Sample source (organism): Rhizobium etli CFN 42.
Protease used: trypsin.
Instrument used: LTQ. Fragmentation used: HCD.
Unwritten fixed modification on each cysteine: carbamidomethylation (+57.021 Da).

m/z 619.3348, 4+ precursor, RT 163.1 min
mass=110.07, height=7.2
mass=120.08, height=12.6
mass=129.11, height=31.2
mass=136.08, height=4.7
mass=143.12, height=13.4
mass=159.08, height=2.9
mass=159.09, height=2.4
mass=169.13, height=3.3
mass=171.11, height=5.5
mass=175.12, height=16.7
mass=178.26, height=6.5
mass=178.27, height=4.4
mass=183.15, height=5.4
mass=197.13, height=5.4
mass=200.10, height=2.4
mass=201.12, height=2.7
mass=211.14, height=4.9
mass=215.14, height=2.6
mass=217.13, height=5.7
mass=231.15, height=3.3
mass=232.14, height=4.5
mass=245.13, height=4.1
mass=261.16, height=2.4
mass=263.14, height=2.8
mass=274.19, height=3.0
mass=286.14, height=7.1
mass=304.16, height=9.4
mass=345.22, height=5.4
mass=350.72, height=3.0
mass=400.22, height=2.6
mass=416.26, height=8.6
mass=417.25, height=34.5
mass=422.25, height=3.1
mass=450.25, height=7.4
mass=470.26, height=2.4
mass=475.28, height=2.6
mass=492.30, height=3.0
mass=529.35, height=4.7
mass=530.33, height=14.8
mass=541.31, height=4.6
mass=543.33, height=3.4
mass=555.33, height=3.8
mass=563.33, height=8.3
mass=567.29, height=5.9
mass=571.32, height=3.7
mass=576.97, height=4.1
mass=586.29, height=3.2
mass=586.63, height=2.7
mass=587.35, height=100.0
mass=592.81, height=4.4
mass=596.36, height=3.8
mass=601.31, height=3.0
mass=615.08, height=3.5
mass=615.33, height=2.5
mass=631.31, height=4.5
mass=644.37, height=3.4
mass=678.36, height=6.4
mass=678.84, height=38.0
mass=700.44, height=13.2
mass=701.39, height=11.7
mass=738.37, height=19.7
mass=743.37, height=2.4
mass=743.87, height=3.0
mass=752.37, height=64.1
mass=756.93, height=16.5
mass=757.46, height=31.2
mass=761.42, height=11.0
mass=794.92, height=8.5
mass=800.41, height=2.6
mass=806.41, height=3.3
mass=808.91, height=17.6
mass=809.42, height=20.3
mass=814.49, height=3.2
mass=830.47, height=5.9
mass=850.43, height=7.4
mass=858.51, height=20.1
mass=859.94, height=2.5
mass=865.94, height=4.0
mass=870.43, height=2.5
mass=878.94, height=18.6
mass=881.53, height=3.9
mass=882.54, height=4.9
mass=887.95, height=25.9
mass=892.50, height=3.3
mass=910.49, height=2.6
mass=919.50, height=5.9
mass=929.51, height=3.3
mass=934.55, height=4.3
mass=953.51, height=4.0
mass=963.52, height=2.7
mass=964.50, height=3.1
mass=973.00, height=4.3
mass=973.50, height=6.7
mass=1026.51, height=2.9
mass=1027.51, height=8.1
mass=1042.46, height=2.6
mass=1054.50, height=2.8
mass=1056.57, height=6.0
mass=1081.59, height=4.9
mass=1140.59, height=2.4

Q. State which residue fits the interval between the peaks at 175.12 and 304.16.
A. Observed 129.04, residue mass 129.04, matched to glutamate (E).

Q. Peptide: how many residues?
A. Peptide length = 24 residues.

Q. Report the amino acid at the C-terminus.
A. The residue is arginine (R).

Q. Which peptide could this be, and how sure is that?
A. AAGLHLN(deam)GALHQGDFLTGLGILER
Certainty: 99%

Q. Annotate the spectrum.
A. 110.07: imm. H, 120.08: imm. F, 143.12: int. GL-CO, 159.08: int. TG, 171.11: int. GL, 175.12: y1, 197.13: int. LT-H2O, 200.10: b3, 215.14: int. LT, 261.16: int. FL, 286.14: int. LN(deam)G, 304.16: y2, 350.72: y6++, 400.22: y3-NH3, 417.25: y3, 422.25: a5, 450.25: b5, 530.33: y4, 563.33: b6, 587.35: y5, 592.81: b12++, 615.08: prec-NH3++++, 615.33: prec-NH3++++ isotope, 678.36: b7, 678.84: b14++, 700.44: y6, 752.37: b15++, 757.46: y7, 800.41: b16-NH3++, 806.41: b9, 808.91: b16++, 809.42: b16++ isotope, 850.43: b17-H2O++, 858.51: y8, 878.94: b18-H2O++, 887.95: b18++, 919.50: b10, 964.50: b20-NH3++, 973.00: b20++, 973.50: b20++ isotope, 1056.57: b11